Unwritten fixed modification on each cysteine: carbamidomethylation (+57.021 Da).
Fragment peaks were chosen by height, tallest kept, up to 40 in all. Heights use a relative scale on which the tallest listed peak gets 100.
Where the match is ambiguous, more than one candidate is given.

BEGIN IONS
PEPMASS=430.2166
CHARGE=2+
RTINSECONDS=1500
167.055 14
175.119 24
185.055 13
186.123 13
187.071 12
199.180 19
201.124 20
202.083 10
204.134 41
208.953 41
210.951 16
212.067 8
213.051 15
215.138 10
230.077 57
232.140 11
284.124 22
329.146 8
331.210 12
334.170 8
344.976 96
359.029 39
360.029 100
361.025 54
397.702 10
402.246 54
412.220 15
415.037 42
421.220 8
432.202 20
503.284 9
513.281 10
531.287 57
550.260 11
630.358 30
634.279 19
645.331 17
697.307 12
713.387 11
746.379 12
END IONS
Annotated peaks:
m/z 175.119: y1
m/z 202.083: a2
m/z 212.067: b2-H2O
m/z 213.051: b2-NH3
m/z 230.077: b2
m/z 232.140: y2
m/z 329.146: b3
m/z 331.210: y3
m/z 402.246: y4
m/z 513.281: y5-H2O
m/z 531.287: y5
m/z 630.358: y6
Assignment: DNVEAVGR
Reliability: almost certain
PTMs: none
Elemental formula: C34H58N12O14
Calculated monoisotopic mass: 858.4195 Da
Share of listed intensity explained: 30%
Cleavages seen: 6 of 7
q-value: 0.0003
Protein: NADH-quinone oxidoreductase subunit J (nuoJ1, O67338)
Order not shown by the fragments: D1-N2

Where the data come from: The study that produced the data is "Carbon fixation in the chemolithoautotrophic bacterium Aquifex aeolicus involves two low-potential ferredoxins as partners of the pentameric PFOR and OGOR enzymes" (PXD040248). The sample was obtained from Aquifex aeolicus. The sample: strain: VF5; material: cells; medium: SME mineral medium with thiosulfate under H2/CO2; time: late exponential phase; extract: total protein extract (5% SDS), S-Trap digestion. Proteolysis: trypsin. Instrument: Q Exactive (fragmentation by HCD).